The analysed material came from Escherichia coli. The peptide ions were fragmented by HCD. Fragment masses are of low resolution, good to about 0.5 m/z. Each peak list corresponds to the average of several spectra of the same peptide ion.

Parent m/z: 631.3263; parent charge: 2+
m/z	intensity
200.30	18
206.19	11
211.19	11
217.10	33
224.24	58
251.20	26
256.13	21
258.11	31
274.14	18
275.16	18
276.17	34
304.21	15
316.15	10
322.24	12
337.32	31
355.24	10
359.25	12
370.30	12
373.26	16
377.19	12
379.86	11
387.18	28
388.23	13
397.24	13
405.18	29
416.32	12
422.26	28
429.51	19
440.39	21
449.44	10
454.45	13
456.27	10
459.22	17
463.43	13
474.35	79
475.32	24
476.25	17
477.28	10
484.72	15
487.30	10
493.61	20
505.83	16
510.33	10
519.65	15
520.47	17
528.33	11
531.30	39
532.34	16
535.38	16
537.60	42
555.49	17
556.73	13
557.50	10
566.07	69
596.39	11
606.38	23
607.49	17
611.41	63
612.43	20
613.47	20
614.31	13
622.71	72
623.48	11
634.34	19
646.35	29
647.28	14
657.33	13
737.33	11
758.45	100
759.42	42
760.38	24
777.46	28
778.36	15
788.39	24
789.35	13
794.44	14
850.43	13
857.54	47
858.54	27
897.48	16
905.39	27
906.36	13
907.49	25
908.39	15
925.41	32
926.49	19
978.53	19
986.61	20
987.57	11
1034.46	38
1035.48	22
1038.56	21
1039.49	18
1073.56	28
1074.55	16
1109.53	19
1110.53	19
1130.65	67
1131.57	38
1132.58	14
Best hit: MGSEVFHHL(+6.02)AK 99%
Elemental formula: C50[13C]6H86N16O15S; Intensity explained: 44%; Bond coverage: 8 of 10; From protein: Enolase (eno, P0A6P9); Protein's organism: Escherichia coli
Fragment assignments: 258.11: b3-H2O, 276.17: b3, 337.32: y3, 377.19: a4, 387.18: b4-H2O, 405.18: b4, 474.35: y4, 475.32: y4 M+1, 537.60: y9++, 566.07: y10++, 611.41: y5, 612.43: y5 M+1, 622.71: precursor-H2O++, 758.45: y6, 759.42: y6 M+1, 788.39: b7, 789.35: b7 M+1, 857.54: y7, 858.54: y7 M+1, 925.41: b8, 926.49: b8 M+1, 986.61: y8, 987.57: y8 M+1, 1073.56: y9, 1074.55: y9 M+1, 1130.65: y10, 1131.57: y10 M+1